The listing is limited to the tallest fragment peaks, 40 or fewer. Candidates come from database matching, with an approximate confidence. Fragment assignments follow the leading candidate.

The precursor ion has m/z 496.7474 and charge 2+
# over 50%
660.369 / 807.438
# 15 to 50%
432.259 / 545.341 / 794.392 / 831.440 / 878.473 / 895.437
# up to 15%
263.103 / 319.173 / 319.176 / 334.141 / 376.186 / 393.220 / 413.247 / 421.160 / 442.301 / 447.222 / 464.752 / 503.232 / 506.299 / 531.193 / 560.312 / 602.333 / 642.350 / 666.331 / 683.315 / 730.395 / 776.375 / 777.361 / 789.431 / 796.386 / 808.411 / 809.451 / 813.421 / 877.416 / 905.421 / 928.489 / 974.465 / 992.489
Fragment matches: y3 393.220 | y4 506.299 | y5 666.331 | y6 794.392 | y7 895.437 | y3-NH3 376.186 | y4-CH4SO 442.301 | y5-CH4SO 602.333 | y6-CH4SO 730.395 | y6-NH3 777.361 | y7-CH4SO 831.440 | y7-H2O 877.416 | b6-CH4SO 683.315 | precursor-CH4SO(2+) 464.752 | precursor 992.489
Candidates, best first:
#1 PTQC[+57.0215]LM[+15.9949]VK	probable, 90%
Modifications: carbamidomethylation on C4 and oxidation on M6
Explained intensity: 25%
Cleavages seen: 5 of 7
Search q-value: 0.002
Neutral mass: 991.480 Da

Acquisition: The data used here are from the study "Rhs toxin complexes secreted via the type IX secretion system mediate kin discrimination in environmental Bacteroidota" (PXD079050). Organism(s): Chryseobacterium nematophagum. Sample conditions: material: culture supernatant (secreted proteins); genotype: wild type; time: overnight culture; extract: TCA precipitation. The proteins were cleaved with trypsin. The mass spectrometer used for acquisition was timsTOF HT.